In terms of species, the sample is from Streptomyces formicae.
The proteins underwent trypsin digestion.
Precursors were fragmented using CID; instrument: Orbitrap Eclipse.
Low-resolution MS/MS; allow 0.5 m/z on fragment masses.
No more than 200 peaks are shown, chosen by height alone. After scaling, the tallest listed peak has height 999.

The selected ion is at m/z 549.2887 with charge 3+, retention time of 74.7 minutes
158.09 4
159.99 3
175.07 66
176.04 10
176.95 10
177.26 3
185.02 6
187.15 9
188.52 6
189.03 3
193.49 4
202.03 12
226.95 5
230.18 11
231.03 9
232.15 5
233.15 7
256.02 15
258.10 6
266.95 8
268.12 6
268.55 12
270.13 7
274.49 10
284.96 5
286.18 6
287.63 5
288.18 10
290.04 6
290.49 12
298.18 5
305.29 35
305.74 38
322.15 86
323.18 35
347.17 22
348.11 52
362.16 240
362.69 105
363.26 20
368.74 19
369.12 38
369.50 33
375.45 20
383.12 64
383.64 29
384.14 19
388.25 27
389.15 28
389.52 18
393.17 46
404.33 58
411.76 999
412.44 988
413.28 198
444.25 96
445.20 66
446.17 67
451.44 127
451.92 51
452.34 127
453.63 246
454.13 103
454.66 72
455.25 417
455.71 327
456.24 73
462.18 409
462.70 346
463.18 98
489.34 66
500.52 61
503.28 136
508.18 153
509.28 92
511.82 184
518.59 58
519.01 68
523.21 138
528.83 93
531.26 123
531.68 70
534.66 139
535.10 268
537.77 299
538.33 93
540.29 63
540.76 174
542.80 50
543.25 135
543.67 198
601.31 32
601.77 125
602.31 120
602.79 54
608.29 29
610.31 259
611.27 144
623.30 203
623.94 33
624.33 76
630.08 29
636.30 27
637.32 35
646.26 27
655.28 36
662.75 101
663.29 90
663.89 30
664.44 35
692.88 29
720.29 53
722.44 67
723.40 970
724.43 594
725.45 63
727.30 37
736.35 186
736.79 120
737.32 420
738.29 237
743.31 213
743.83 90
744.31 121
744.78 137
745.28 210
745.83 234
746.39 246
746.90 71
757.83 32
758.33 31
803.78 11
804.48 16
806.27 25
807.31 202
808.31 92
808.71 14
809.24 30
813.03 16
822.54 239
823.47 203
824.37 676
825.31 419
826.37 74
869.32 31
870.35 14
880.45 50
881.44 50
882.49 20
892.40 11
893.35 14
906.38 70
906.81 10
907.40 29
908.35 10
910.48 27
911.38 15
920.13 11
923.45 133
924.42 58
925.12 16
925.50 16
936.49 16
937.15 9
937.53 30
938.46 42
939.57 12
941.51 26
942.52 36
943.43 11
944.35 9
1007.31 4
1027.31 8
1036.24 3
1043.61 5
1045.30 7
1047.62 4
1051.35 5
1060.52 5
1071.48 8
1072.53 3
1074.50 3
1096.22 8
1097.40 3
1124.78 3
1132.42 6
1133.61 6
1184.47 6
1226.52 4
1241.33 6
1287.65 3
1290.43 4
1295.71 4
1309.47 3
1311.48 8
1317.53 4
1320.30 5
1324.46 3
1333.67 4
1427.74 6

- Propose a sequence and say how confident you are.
  (+304.21)-TFGIVSNDDAFR
Match confidence: 99%
Lower-ranked matches: none close

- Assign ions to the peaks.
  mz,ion
175.07,y1
322.15,y2
369.12,y6^2
393.17,y3
411.76,b5^2
412.44,y7^2
455.25,b6^2
462.18,y8^2
503.28,b7-H2O^2
508.18,y4
519.01,y9^2
538.33,y10-H2O^2
543.67,p-H2O^3
610.31,b3
623.30,y5
662.75,b10^2
720.29,y6-NH3
723.40,b4
724.43,b4 iso1
736.35,b11^2
737.32,y6
738.29,y6 iso1
807.31,y7-NH3
808.31,y7-NH3 iso1
822.54,b5
824.37,y7
825.31,y7 iso1
906.38,y8-NH3
923.45,y8
924.42,y8 iso1